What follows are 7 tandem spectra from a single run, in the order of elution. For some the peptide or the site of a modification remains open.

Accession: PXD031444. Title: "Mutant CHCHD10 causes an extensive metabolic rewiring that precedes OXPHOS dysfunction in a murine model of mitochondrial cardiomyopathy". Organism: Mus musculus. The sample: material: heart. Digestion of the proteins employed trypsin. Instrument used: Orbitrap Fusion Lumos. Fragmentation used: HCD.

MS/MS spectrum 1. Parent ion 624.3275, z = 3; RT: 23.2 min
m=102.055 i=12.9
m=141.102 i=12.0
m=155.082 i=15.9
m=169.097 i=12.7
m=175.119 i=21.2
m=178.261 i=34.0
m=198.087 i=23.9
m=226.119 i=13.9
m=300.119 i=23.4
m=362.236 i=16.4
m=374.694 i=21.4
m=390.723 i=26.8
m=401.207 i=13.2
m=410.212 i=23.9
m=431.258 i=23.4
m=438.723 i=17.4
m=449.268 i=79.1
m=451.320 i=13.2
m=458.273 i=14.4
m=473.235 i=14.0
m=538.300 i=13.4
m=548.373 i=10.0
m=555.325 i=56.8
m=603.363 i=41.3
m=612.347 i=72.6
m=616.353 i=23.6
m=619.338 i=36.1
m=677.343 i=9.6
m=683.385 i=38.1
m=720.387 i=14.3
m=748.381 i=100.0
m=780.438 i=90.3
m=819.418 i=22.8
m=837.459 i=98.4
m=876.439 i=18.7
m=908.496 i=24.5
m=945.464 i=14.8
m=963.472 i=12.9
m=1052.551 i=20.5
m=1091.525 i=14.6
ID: [TMTpro]-GSP[Oxidation]GEAGSAGPAGPP[Oxidation]GLR (moderate, 75%) / something else (very low, 25%)
Ions assigned: 748.381 -> b5, 837.459 -> y9, 780.438 -> y8, 449.268 -> b2, 612.347 -> y6, 555.325 -> y5, 683.385 -> y7, 619.338 -> b4, 390.723 -> y8²⁺, 908.496 -> y10, 300.119 -> internal-P[Oxidation]GE, 431.258 -> b2-H2O, 819.418 -> b6, 175.119 -> y1, 1052.551 -> y12, 876.439 -> b7, 362.236 -> b1, 155.082 -> internal-GP, 945.464 -> b8-H2O, 1091.525 -> b10, 458.273 -> y4, 720.387 -> a5, 226.119 -> internal-AGP, 538.300 -> y5-NH3, 102.055 -> immonium E, 963.472 -> b8, 169.097 -> internal-PA, 141.102 -> internal-PA-CO

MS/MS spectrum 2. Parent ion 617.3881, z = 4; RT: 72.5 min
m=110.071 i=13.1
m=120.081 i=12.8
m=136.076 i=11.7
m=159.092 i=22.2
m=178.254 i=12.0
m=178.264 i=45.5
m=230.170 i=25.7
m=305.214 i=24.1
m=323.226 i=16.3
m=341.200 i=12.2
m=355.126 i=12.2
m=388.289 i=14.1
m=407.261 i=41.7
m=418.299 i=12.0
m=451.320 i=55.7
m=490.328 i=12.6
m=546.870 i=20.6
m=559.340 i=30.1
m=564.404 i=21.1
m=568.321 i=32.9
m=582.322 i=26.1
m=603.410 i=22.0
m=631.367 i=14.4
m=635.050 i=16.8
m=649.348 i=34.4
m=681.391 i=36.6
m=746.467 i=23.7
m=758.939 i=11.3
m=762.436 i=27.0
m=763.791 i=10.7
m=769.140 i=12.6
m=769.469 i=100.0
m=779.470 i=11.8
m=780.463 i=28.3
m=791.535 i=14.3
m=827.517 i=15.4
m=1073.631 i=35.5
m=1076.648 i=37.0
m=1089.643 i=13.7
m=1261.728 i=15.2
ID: [TMTpro]-EK[TMTpro]LILPHVDVQLK[TMTpro] and a sodium ion in place of a proton (+21.982 Da), position not fixed by the fragments (high, 90%)
Ions assigned: 451.320 -> y1, 559.340 -> b9³⁺, 305.214 -> cleaved tag, 603.410 -> b5²⁺, 564.404 -> y2, 546.870 -> b4²⁺, 635.050 -> b11³⁺, 1261.728 -> y8, 631.367 -> y8²⁺, 791.535 -> y4, 110.071 -> immonium H, 490.328 -> b3²⁺

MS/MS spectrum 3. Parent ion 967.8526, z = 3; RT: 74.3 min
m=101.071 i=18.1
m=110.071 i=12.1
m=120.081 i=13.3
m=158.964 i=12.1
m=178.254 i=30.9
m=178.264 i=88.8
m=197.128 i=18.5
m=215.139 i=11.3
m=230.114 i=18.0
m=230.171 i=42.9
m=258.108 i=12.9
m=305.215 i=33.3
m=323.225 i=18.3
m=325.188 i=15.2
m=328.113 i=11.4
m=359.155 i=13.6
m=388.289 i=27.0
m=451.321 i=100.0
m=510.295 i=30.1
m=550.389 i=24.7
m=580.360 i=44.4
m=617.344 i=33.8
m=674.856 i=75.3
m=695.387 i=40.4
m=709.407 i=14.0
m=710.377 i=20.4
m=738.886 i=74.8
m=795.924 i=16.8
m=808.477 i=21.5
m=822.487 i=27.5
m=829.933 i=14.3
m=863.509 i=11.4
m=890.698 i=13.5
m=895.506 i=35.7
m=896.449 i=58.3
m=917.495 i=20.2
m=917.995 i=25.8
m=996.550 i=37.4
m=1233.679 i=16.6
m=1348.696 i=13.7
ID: [TMTpro]-RGSVVSEVDDAGISDLTSLDEK[TMTpro] as its M+1 isotope (very high, 99%)
Ions assigned: 451.321 -> y1, 674.856 -> b10²⁺, 738.886 -> b12²⁺, 896.449 -> b15²⁺, 580.360 -> y2, 695.387 -> y3, 996.550 -> y6, 895.506 -> y5, 617.344 -> b9²⁺, 305.215 -> cleaved tag, 510.295 -> b7²⁺, 808.477 -> y4, 710.377 -> b11²⁺, 197.128 -> internal-LT-H2O, 1233.679 -> b9, 829.933 -> b14-H2O²⁺, 1348.696 -> b10, 215.139 -> internal-LT

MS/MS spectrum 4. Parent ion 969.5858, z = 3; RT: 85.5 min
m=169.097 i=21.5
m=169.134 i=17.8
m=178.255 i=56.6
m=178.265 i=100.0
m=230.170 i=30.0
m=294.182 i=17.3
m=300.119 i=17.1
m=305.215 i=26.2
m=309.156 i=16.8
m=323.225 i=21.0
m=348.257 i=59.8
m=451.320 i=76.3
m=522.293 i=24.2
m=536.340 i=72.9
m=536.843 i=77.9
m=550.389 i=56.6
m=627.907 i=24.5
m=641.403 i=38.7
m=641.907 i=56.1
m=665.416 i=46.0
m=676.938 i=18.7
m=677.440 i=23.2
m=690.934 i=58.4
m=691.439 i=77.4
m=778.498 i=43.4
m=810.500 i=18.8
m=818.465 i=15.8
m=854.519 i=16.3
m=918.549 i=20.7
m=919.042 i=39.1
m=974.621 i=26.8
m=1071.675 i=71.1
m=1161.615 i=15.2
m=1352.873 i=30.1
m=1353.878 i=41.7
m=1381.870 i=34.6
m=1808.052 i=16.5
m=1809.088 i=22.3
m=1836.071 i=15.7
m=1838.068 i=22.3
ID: [TMTpro]-GALRPLLQGAVPAASEPPVLDVK[TMTpro] (high, 90%)
Ions assigned: 536.843 -> y7²⁺ iso1, 691.439 -> b11²⁺ iso1, 451.320 -> y1, 536.340 -> y7²⁺, 1071.675 -> y7, 690.934 -> b11²⁺, 550.389 -> y2, 641.907 -> b10²⁺ iso1, 665.416 -> y3, 778.498 -> y4, 641.403 -> b10²⁺, 974.621 -> y6, 305.215 -> cleaved tag, 522.293 -> internal-PPVLD, 810.500 -> b14²⁺, 294.182 -> internal-PPV, 1836.071 -> b16

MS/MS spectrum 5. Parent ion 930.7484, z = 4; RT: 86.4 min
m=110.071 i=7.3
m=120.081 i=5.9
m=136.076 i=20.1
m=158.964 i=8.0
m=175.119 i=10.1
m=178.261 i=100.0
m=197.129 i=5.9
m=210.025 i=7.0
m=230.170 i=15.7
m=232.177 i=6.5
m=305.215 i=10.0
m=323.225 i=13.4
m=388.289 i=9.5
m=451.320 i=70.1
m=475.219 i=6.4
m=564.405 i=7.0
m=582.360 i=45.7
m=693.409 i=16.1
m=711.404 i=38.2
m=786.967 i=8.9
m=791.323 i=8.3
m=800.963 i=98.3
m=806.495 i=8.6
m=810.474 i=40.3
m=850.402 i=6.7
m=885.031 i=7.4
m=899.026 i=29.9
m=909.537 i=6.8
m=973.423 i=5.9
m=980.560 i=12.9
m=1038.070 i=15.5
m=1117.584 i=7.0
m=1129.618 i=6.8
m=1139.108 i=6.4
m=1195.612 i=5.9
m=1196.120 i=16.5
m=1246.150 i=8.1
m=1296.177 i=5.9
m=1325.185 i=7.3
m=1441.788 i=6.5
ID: [TMTpro]-SSITLGW[Dioxidation]SK[TMTpro]PVYDGGSDVTGYVVEMK[TMTpro] (high, 85%) / something else (very low, 15%)
Ions assigned: 800.963 -> b9²⁺, 451.320 -> y1, 582.360 -> y2, 810.474 -> y4, 711.404 -> y3, 899.026 -> b11²⁺, 136.076 -> immonium Y, 1196.120 -> b17²⁺, 693.409 -> b4, 1038.070 -> b13²⁺, 980.560 -> b12²⁺, 305.215 -> cleaved tag, 806.495 -> b5, 1129.618 -> y7, 909.537 -> y5, 475.219 -> internal-PVYD, 197.129 -> internal-PV, 1296.177 -> b19²⁺

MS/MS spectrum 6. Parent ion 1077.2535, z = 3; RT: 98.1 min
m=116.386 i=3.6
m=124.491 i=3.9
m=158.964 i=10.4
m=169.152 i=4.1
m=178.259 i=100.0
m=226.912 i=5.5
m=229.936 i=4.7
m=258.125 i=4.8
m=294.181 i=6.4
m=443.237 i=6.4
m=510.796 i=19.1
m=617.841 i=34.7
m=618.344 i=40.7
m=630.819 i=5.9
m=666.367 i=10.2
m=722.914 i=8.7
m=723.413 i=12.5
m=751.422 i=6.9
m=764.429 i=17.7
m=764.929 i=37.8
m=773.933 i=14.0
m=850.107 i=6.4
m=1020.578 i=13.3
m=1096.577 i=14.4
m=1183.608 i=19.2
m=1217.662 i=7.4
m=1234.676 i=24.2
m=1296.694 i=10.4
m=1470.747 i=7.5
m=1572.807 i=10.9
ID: [TMTpro]-YRIPADVDPLTITSSLSSD[Dehydrated]GVLTVNGPR (very low, 15%) / [TMTpro]-YRIPADVDPLTITSSLSSDGVLT[Dehydrated]VNGPR (very low, 15%) / [TMTpro]-YRIPADVDPLTITSSLSS[Dehydrated]DGVLTVNGPR (very low, 5%) / something else (moderate, 65%)
Ions assigned under the best match: 618.344 -> b8²⁺ iso1, 764.929 -> b11-NH3²⁺, 617.841 -> b8²⁺, 1234.676 -> b8, 1183.608 -> y12, 510.796 -> b6²⁺, 764.429 -> b11-H2O²⁺, 1096.577 -> y11, 1020.578 -> b6, 723.413 -> b10²⁺ iso1, 1296.694 -> y13, 666.367 -> b9²⁺, 722.914 -> b10²⁺, 1470.747 -> y15, 1217.662 -> b8-NH3, 443.237 -> y4

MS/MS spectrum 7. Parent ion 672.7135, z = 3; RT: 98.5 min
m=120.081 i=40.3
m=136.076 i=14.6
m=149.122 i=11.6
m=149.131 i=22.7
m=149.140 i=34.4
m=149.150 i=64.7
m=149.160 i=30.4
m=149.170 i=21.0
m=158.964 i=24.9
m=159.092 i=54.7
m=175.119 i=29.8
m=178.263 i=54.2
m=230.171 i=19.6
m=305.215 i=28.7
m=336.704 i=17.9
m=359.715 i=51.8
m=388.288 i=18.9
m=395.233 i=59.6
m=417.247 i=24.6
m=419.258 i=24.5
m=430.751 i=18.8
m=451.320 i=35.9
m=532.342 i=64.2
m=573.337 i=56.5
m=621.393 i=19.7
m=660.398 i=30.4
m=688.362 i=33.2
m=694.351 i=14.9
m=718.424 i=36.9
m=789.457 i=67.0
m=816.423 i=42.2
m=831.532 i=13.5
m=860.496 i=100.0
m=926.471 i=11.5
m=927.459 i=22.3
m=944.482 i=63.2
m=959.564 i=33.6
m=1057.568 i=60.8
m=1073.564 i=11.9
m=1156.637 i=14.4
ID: [TMTpro]-NLWAAVLQQN[Deamidated]GVLER (very high, 99%)
Ions assigned: 860.496 -> b5, 789.457 -> b4, 532.342 -> b2, 944.482 -> y8, 1057.568 -> y9, 573.337 -> y5, 159.092 -> immonium W, 816.423 -> y7, 718.424 -> b3, 959.564 -> b6, 688.362 -> y6, 175.119 -> y1, 305.215 -> cleaved tag, 417.247 -> y3, 419.258 -> b1, 927.459 -> y8-NH3, 1156.637 -> y10, 926.471 -> y8-H2O